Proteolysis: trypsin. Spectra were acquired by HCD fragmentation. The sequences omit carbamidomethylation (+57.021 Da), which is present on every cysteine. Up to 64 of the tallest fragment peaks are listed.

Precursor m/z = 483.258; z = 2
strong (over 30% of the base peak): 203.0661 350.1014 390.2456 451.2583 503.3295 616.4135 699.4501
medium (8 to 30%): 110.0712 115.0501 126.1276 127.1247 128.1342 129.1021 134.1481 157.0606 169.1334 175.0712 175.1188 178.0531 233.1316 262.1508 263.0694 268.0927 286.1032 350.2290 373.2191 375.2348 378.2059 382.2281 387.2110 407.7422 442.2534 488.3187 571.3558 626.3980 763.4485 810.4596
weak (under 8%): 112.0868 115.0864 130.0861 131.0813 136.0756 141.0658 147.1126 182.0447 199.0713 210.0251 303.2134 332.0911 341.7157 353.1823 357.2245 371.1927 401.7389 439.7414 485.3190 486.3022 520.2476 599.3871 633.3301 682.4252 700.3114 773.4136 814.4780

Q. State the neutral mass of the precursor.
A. 964.501 Da. Working: subtract the proton mass 1.00728 from the m/z, then multiply by 2.

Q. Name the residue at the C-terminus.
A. Lysine (K)

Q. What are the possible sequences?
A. SDM(+15.99)LLSRK, probability 99%

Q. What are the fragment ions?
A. 112.09 -> imm R-NH3, 129.10 -> y1-H2O, 130.09 -> y1-NH3, 147.11 -> y1, 175.07 -> a2, 203.07 -> b2, 263.07 -> internal-DM(+15.99), 286.10 -> b3-CH4SO, 303.21 -> y2, 332.09 -> b3-H2O, 350.10 -> b3, 350.23 -> y6-CH4SO^2+, 357.22 -> internal-LSR, 373.22 -> y3-NH3, 382.23 -> y6^2+, 390.25 -> y3, 407.74 -> y7-CH4SO^2+, 439.74 -> y7^2+, 451.26 -> precursor-CH4SO^2+, 485.32 -> y4-H2O, 486.30 -> y4-NH3, 503.33 -> y4, 599.39 -> y5-NH3, 616.41 -> y5, 699.45 -> y6-CH4SO, 763.45 -> y6, 814.48 -> y7-CH4SO

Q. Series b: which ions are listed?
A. b2 and b3.

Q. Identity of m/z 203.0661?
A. The peak at m/z 203.0661 is assigned to b2, which represents the first 2 residues (SD), charge 1+.

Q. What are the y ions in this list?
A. y1, y2, y3, y4, y5, y6 and y7.